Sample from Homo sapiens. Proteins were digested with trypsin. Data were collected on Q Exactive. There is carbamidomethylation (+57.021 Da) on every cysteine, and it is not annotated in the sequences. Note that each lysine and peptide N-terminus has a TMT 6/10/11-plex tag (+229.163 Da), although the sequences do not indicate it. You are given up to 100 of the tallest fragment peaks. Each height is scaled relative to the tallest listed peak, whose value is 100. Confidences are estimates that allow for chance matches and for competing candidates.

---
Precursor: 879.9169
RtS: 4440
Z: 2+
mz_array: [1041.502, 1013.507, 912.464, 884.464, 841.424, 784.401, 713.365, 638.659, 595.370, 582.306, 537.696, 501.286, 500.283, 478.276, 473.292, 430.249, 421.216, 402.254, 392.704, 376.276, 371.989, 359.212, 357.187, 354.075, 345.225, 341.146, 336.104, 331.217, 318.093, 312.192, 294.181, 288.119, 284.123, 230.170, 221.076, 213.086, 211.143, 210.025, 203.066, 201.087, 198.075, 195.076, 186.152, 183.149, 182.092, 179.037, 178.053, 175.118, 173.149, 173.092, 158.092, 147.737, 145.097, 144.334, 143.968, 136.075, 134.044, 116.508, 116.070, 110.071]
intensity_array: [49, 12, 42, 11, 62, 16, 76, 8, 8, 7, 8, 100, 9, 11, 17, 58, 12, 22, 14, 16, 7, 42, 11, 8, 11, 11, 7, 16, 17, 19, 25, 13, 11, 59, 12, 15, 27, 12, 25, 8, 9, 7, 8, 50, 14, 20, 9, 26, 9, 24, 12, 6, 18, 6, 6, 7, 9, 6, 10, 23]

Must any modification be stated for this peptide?
Nope.

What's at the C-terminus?
Residue: aspartate (D).

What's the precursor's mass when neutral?
1757.819 Da; that is (m/z − 1.00728) times 2.

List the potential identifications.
{"EAAPDAGAEPITADSD": 0.99}

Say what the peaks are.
[(134.044, "y1"), (145.097, "TA-CO internal"), (173.092, "TA internal"), (183.149, "PI-CO internal"), (201.087, "AE internal"), (203.066, "y2-H2O"), (211.143, "PI internal"), (213.086, "PD internal"), (221.076, "y2"), (230.170, "whole tag"), (284.123, "APD internal"), (288.119, "TAD internal"), (294.181, "PIT-H2O internal"), (312.192, "PIT internal"), (318.093, "y3-H2O"), (331.217, "a1"), (336.104, "y3"), (341.146, "PDAG internal"), (359.212, "b1"), (402.254, "a2"), (430.249, "b2"), (473.292, "a3"), (501.286, "b3"), (713.365, "b5"), (784.401, "b6"), (841.424, "b7"), (884.464, "a8"), (912.464, "b8"), (1013.507, "a9"), (1041.502, "b9")]

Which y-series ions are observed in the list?
y1, y2 and y3.

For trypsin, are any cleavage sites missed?
The peptide contains none.

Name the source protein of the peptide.
Cell cycle and apoptosis regulator protein 2 (CCAR2, Q8N163), residues 288 to 303.